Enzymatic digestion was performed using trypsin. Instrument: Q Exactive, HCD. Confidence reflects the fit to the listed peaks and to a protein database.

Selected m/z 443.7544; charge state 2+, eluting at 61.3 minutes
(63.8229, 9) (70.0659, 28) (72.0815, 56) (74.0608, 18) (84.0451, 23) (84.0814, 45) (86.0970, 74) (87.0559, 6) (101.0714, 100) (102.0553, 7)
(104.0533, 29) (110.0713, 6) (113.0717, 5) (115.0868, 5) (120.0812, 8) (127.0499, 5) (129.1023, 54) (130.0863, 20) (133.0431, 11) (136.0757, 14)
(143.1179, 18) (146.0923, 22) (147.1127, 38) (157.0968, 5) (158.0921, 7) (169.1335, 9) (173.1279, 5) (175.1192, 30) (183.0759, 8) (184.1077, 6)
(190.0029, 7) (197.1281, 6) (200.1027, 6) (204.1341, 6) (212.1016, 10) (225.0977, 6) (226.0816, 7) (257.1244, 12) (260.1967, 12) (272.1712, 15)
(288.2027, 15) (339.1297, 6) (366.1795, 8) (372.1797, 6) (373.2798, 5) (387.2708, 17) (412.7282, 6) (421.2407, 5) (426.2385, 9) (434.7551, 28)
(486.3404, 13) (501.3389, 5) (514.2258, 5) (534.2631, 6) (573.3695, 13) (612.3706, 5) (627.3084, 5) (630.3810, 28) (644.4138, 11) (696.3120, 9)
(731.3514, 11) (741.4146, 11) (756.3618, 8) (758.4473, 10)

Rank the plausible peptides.
[Carbamidomethyl]-AQEQLLK
Confidence in the match: 90%

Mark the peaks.
- a1, 101.0714
- imm. L/I, 86.0970
- y1-H2O, 129.1023
- imm. K-NH3, 84.0814
- y1, 147.1127
- y5, 630.3810
- imm. E-H2O, 84.0451
- y1-NH3, 130.0863
- b2, 257.1244
- y2, 260.1967
- y6-NH3, 741.4146
- y6, 758.4473
- imm. E, 102.0553
- b4, 514.2258
- b5, 627.3084
- y5-H2O, 612.3706
- y4, 501.3389
- y3, 373.2798

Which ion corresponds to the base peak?
mz=101.0714; ion=a1; description=the first residue (A), charge 1+, minus CO

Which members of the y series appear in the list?
y1, y2, y3, y4, y5 and y6.

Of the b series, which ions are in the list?
b2, b4 and b5.

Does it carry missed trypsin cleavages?
No, none.